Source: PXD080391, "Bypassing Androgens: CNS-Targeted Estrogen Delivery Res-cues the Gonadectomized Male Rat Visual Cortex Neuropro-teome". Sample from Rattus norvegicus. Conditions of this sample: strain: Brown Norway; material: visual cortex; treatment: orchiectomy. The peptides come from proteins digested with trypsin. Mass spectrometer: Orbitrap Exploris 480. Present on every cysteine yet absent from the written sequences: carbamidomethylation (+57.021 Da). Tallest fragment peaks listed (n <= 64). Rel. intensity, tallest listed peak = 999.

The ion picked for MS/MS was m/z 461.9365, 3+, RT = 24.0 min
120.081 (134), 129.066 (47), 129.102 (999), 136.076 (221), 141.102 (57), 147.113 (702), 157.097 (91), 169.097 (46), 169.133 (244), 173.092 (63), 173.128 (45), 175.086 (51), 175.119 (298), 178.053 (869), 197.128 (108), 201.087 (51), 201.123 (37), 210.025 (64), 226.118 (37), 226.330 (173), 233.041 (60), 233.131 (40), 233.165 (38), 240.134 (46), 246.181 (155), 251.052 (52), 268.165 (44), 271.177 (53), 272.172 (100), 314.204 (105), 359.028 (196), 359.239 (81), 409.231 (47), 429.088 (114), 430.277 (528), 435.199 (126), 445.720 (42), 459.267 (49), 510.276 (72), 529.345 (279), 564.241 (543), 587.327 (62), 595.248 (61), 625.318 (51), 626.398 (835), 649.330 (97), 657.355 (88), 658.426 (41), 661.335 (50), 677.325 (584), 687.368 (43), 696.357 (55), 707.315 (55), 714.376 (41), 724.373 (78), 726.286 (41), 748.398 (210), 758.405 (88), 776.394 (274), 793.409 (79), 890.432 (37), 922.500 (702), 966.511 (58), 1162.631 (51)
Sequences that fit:
- KKAEEATPVAALR (0.99)
Mods: none
Chemical formula: C60H106N18O19
Mass error: -0.4 ppm
Share of listed intensity explained: 31%
Bonds covered: 7 of 12
Order not shown by the fragments: A3-A6, A11-L12
Annotation: 129.102 = b2²⁺, 175.119 = y1, 268.165 = internal PVA, 271.177 = y2-NH3, 359.239 = y3, 430.277 = y4, 529.345 = y5, 626.398 = y6, 657.355 = b6, 758.405 = b7
Further peaks fit a co-eluting peptide: GVM[Oxidation]INKDVTHPR (3+, m/z 461.58): 157.097 = b2, 272.172 = y2, 409.231 = y3, 510.276 = y4, 724.373 = y6, 966.511 = y8